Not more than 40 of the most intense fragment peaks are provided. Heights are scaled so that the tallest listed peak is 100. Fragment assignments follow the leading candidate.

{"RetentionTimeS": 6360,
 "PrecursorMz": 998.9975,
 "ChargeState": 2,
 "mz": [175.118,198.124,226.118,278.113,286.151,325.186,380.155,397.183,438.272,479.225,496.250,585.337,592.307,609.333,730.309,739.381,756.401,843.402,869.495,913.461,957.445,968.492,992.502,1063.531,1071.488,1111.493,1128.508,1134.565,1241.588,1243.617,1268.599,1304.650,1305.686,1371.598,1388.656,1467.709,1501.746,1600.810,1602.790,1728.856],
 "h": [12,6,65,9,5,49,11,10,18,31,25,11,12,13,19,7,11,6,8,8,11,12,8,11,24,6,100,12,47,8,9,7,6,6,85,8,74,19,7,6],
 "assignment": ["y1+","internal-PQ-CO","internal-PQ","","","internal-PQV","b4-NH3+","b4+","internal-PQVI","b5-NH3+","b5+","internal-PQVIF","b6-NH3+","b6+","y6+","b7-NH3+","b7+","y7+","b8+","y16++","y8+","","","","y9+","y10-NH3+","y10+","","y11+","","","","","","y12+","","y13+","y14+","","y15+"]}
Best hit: GNPQVIFIGNNISSSYMR 0.99
Error: -1.6 ppm
Matched intensity: 86%
Backbone bonds with an ion: 12 of 17
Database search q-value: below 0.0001
Protein: Glucose-6-phosphate isomerase (pgi, A0ABM5M0D8)
Location: 109-126
Precursor neutral mass: 1995.980 Da
Residues the ladder does not order: G1-N2, S13-M17

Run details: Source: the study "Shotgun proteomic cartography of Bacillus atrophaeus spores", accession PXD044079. The sample was taken from Bacillus atrophaeus ATCC 9372. Conditions of this sample: strain: ATCC 9372; material: spores; extract: SDS-PAGE single band, trypsin digest. Proteolysis: trypsin. Measurements were performed with Q Exactive HF as the instrument.